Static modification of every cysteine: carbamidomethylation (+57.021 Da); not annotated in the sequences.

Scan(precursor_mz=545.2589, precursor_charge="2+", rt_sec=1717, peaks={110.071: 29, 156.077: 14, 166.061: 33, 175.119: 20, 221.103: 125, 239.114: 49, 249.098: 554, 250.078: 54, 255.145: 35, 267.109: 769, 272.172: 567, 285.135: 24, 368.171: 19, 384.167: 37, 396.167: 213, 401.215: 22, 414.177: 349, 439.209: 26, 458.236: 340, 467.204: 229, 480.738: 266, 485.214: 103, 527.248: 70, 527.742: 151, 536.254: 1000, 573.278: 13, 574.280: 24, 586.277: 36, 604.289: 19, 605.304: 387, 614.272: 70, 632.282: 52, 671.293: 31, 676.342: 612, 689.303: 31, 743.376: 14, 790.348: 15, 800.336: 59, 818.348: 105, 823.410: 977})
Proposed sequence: EHFAFGEPR
Assignment confidence: 0.99
Explained intensity: 92% | Bond coverage: 8 of 8 | Residues the ladder does not order: none
Ion assignments: 175.119 y1, 272.172 y2, 401.215 y3, 458.236 y4, 605.304 y5, 676.342 y6, 823.410 y7, 480.738 y8^2, 267.109 b2, 414.177 b3, 485.214 b4, 632.282 b5, 689.303 b6, 818.348 b7, 255.145 y2-17, 249.098 b2-18, 396.167 b3-18, 467.204 b4-18, 614.272 b5-18, 671.293 b6-18, 800.336 b7-18, 239.114 a2, 604.289 a5, 790.348 a7, 536.254 prec-18^2, 285.135 internal HF, 110.071 imm. H

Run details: The sample: run type: standard. Fragmentation by HCD. Origin: chemical peptide synthesis.